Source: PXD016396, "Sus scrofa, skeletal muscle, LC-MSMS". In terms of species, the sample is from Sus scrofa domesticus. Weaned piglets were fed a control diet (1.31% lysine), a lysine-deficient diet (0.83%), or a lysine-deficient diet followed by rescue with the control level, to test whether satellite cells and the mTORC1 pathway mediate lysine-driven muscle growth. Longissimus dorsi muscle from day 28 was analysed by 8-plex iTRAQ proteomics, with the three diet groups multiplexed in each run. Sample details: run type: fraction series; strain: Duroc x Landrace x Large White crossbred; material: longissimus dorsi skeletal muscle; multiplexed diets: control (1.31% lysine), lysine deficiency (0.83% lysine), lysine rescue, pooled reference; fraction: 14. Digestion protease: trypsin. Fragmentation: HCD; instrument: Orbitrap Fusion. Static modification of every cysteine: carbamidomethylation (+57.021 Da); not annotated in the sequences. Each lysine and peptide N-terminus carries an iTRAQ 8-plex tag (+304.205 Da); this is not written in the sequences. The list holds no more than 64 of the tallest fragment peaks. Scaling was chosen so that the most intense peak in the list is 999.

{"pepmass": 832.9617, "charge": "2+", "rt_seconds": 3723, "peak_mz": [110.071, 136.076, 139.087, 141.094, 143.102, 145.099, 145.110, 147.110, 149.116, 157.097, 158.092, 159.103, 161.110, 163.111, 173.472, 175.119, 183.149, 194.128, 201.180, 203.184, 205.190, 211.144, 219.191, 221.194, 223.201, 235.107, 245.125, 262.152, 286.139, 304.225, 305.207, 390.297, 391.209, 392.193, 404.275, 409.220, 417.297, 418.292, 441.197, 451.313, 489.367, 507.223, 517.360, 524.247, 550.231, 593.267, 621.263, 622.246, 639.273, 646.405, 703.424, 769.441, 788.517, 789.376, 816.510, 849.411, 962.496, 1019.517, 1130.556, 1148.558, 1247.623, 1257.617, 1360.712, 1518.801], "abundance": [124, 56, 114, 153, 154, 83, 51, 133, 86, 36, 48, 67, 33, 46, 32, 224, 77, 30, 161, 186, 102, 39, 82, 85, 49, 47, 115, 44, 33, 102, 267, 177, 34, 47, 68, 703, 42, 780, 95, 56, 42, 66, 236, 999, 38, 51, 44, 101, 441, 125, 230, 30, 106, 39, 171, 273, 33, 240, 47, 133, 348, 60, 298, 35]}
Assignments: y1 175.119; y2 262.152; y3 409.220; y4 524.247; y5 639.273; y7 849.411; y8 962.496; y9 1019.517; y10 1148.558; y11 1247.623; b1 418.292; b2 517.360; b3 646.405; b4 703.424; b5 816.510; y1-17 158.092; y2-17 245.125; y3-18 391.209; y3-17 392.193; y4-17 507.223; y5-18 621.263; y5-17 622.246; y10-18 1130.556; a1 390.297; a2 489.367; a5 788.517; LP-28 internal 183.149; LP internal 211.144; FS internal 235.107; VEG internal 286.139; PIN(deam)D internal 441.197
What it could be: {"IVEGLPIN(deam)DFSR": "99%"}
Modified residues: deamidation on N8; Chemical formula: C68[13C]7H121N18[15N]O23; Calculated monoisotopic mass: 1663.9088 Da; Mass error: +0.0 ppm; Matched intensity: 67%; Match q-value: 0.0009; Order taken from the database: P6-I7